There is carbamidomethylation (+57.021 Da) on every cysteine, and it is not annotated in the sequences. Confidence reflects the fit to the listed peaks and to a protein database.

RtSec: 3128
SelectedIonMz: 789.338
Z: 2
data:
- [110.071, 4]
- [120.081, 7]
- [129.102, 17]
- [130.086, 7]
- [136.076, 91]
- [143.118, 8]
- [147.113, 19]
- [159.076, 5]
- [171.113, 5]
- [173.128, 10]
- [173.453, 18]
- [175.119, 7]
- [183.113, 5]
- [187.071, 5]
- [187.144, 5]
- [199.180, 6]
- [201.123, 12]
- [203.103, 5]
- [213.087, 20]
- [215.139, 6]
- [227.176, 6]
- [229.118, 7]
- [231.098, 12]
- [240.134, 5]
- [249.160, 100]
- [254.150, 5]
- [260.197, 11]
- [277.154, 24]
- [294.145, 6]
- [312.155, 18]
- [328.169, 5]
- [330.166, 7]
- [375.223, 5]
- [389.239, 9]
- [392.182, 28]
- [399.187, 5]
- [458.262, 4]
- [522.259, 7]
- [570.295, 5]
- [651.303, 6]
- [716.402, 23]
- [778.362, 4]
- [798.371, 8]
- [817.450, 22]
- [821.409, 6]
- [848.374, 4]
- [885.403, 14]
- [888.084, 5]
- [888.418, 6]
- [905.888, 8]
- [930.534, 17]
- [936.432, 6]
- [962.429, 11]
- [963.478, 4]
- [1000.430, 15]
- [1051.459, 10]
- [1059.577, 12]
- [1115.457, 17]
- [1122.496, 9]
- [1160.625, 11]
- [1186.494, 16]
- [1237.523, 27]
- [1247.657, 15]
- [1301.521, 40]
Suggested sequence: YLDADDSFEM(ox)DIK
Posterior probability: 99%
Other possibilities: n/a
Chemical formula: C68H100N14O27S
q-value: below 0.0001
Source protein: Membrane protein (SMUL_0707, A0AA86AJT3)
Position in protein: 224-236
Neutral mass: 1576.661 Da
Fragment annotation: 120.081 is immonium F; 129.102 is y1-H2O; 130.086 is y1-NH3; 136.076 is immonium Y; 147.113 is y1; 159.076 is internal-DA-CO; 187.071 is internal-DA; 201.123 is internal-LD-CO; 229.118 is internal-LD; 249.160 is a2; 260.197 is y2; 277.154 is b2; 375.223 is y3; 392.182 is b3; 458.262 is y4-CH4SO; 522.259 is y4; 651.303 is y5; 798.371 is y6; 821.409 is y7-CH4SO; 885.403 is y7; 936.432 is y8-CH4SO; 1000.430 is y8; 1051.459 is y9-CH4SO; 1115.457 is y9; 1122.496 is y10-CH4SO; 1186.494 is y10; 1237.523 is y11-CH4SO; 1301.521 is y11
Further peaks fit a co-eluting peptide: ETVSTEITPMVIEK, 2+, precursor 788.91. Ions: 231.098 is b2; 330.166 is b3; 389.239 is y3; 716.402 is y6; 817.450 is y7; 930.534 is y8; 1059.577 is y9; 1160.625 is y10; 1247.657 is y11

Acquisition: The study's record names Sulfurospirillum multivorans and Sulfurospirillum cavolei NBRC 109482. Experimental condition: material: cells; extract: crude extract, short SDS gel cleanup. The digestion used trypsin. Spectra were acquired by HCD fragmentation; the instrument was Orbitrap Fusion.